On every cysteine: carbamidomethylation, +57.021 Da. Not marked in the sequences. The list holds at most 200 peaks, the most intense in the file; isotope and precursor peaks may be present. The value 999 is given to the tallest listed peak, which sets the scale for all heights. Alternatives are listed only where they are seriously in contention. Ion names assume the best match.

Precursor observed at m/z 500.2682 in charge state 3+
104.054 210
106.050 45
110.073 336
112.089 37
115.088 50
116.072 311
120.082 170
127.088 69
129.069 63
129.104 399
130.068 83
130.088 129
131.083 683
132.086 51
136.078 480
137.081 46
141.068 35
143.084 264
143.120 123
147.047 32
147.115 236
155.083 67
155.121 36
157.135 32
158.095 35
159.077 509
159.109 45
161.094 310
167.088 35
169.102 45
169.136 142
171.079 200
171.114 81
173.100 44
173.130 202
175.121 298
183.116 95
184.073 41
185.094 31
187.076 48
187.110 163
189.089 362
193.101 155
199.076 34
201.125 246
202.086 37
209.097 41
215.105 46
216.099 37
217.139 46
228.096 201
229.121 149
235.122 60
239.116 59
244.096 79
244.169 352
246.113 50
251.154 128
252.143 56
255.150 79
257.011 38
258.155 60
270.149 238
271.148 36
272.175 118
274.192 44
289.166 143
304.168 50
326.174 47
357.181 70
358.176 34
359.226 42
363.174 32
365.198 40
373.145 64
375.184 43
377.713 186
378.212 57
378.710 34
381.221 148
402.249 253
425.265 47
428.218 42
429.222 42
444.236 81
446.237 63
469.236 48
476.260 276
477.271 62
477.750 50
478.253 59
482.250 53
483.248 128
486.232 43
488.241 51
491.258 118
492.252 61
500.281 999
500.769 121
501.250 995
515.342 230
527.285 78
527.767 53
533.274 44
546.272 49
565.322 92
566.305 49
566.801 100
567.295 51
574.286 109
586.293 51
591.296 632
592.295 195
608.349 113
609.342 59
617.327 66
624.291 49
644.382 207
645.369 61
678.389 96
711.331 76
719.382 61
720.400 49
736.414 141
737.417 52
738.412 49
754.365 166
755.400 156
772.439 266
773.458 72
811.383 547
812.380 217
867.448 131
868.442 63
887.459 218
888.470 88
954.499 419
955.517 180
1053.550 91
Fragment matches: y1+ +K 147.115, y2+ +P 244.169, y3+ +H 381.221, y5+ +NI 608.349, y6+ +Q 736.414, y7+ +M 867.448, y8+ +S 954.499, y8++ 477.750, y9+ +V 1053.550, y9++ 527.285, b2+ +SA 159.077, y1-H2O+ 129.104, y1-NH3+ 130.088, y6-NH3+ 719.382, y8-NH3++ 469.236, b2-H2O+ 141.068, b5-H2O+ 428.218, a2+ 131.083, int. NIH 365.198, immonium M 104.054, immonium H 110.073, a2+ M+1 132.086, y8++ M+1 478.253, y6+ M+1 737.417
Peptide: SAVSTVSMQNIHPK (high)
Modified residues: none
Chemical formula: C63H107N19O21S
Theoretical neutral mass: 1497.7610 Da
Error: +14.5 ppm
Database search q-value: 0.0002
Source protein: Sodium/hydrogen exchanger 1 (SLC9A1, P19634)
Position in protein: 599-612
Peptide ends: one end was not made by the enzyme
Order taken from the database: S1-A2, V3-T5, N10-I11

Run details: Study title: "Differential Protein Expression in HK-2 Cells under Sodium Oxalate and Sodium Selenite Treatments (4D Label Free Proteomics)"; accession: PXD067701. Species sampled: Homo sapiens. Recorded for this sample: strain: HK-2; material: cells. Digested with trypsin. Fragmentation by HCD; spectra measured on Q Exactive.